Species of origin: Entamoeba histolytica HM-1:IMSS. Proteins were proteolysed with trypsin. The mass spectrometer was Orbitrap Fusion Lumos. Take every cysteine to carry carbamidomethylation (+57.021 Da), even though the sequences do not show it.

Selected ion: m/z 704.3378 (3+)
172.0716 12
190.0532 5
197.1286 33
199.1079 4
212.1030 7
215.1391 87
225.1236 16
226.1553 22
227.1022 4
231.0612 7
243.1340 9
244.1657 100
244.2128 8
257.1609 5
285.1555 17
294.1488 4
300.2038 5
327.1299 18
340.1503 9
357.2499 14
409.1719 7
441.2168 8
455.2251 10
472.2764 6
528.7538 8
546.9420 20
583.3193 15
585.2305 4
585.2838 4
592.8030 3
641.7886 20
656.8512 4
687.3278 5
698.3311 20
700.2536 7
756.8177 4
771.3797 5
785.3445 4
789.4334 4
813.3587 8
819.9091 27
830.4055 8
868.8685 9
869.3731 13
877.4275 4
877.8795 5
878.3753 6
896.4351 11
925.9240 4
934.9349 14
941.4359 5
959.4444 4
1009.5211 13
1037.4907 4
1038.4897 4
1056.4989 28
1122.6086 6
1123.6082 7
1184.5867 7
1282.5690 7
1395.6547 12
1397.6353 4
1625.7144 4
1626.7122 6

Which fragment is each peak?
y2 +PK = 244.17, y3 +I = 357.25, y4 +D = 472.28, y7 +GWD = 830.41, y8 +E = 959.44, y9 +P = 1056.50, y9++ = 528.75, y10 +K = 1184.59, y10++ = 592.80, y11++ +K = 656.85, y13++ +ND = 771.38, y14++ +P = 819.91, y15++ +D = 877.43, y15+++ = 585.28, y16++ +D = 934.93, b2 +EI = 243.13, b15++ = 877.88, y2-H2O = 226.16, y8-H2O = 941.44, b2-H2O = 225.12, b3-H2O = 340.15, b9-H2O = 1037.49, b15-H2O++ = 868.87, b15-NH3++ = 869.37, a2 = 215.14, prec-H2O+++ = 698.33, int. PE-CO = 199.11, int. PN = 212.10, int. PE = 227.10, int. DD = 231.06, int. DPN = 327.13, int. PNDK = 455.23, int. PNDKK = 583.32, int. PEGWD = 585.23, int. PEGWDD = 700.25, b15++ 13C = 878.38, b9-H2O 13C = 1038.49

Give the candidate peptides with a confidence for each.
EIDDPNDKKPEGWDDIPK
Probability correct: 0.99
Next best: none